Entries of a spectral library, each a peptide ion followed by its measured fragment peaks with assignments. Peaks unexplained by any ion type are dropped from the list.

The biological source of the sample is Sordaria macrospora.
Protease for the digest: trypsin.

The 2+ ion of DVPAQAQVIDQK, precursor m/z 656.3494
| 101.07 | 10 | [immonium Q]
| 129.10 | 11 | [y1-H2O]
| 130.09 | 6 | [y1-NH3]
| 141.10 | 25 | [internal PA-CO]
| 147.11 | 9 | [y1]
| 169.10 | 37 | [internal PA]
| 187.11 | 56 | [a2]
| 200.10 | 7 | [internal AQ]
| 215.10 | 10 | [b2]
| 257.16 | 16 | [y2-H2O]
| 258.14 | 26 | [y2-NH3]
| 275.17 | 31 | [y2]
| 297.16 | 46 | [internal PAQ]
| 299.17 | 3 | [internal AQV]
| 368.19 | 13 | [internal PAQA]
| 390.20 | 26 | [y3]
| 456.25 | 11 | [y8-H2O^2]
| 496.25 | 17 | [internal PAQAQ]
| 503.28 | 23 | [y4]
| 540.78 | 13 | [y10-NH3^2]
| 549.30 | 100 | [y10^2]
| 595.32 | 24 | [internal PAQAQV]
| 602.35 | 19 | [y5]
| 712.40 | 4 | [y6-H2O]
| 713.38 | 9 | [y6-NH3]
| 730.41 | 19 | [y6]
| 801.45 | 60 | [y7]
| 911.49 | 5 | [y8-H2O]
| 912.48 | 18 | [y8-NH3]
| 929.51 | 41 | [y8]
| 1000.54 | 45 | [y9]
| 1097.60 | 35 | [y10]
Certainty: confident, 99%